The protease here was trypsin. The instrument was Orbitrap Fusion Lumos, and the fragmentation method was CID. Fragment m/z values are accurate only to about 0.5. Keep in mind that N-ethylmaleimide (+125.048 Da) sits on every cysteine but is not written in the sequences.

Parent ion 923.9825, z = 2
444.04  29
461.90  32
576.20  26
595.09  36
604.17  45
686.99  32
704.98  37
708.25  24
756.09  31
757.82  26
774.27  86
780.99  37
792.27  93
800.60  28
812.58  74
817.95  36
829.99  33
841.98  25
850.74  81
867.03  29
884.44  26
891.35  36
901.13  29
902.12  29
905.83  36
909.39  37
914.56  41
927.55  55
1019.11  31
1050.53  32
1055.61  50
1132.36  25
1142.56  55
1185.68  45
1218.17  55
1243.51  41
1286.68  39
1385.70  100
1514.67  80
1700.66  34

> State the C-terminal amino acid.
Residue: glutamine (Q).

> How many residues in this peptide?
It contains 16 residues.

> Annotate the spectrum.
461.90 (y3+ +EWQ), 829.99 (y7+), 927.55 (y8+ +P), 1055.61 (y9+ +K), 1142.56 (y10+ +S), 1243.51 (y11+ +T), 817.95 (y14++ +YDI), 604.17 (b5+), 792.27 (b7+ +TS), 1185.68 (b11+), 1286.68 (b12+ +T), 1385.70 (b13+ +V), 1514.67 (b14+ +E), 757.82 (b14++), 1700.66 (b15+ +W), 444.04 (y3-H2O+), 774.27 (b7-H2O+), 841.98 (b15-H2O++), 576.20 (a5+), 914.56 (precursor-H2O++)

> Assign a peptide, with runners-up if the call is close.
IVYDITSKPPATVEWQ
Reliability: high

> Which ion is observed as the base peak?
Assignment for m/z 1385.70: b13+, i.e. the first 13 residues (IVYDITSKPPATV), charge 1+.

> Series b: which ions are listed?
b5, b7, b11, b12, b13, b14 and b15.

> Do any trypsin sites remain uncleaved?
None were missed.

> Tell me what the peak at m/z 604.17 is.
The ion b5+ gives the peak at m/z 604.17; it corresponds to the first 5 residues (IVYDI), charge 1+.